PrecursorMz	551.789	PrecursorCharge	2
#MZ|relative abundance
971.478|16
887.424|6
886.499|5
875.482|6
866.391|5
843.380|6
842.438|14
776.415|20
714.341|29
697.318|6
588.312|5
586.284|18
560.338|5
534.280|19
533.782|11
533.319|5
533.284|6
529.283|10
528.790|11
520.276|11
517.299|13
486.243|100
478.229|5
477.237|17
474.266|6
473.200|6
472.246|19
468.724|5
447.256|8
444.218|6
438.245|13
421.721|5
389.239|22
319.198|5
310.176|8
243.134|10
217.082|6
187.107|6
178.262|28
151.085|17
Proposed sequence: SEQQLQKEL - 0.99
Mods: none
Molecular formula: C46H79N13O18
Bonds covered: 6 of 8
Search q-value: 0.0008
Organism: Homo sapiens
Fragment ions: 217.082 b2; 243.134 y2-H2O; 389.239 y3; 421.721 b7++; 473.200 b4; 477.237 b8-H2O++; 486.243 b8++; 517.299 y4; 586.284 b5; 697.318 b6-NH3; 714.341 b6; 842.438 b7; 886.499 y7; 971.478 b8

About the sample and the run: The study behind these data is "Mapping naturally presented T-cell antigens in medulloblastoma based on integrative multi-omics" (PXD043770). Organism: Homo sapiens. The sample: material: brain tumor tissue; clinical group: medulloblastoma; extract: HLA class I immunoprecipitation (W6/32). Take into account that no protease digestion was applied to these peptides. Acquisition: CID on Orbitrap Fusion Lumos.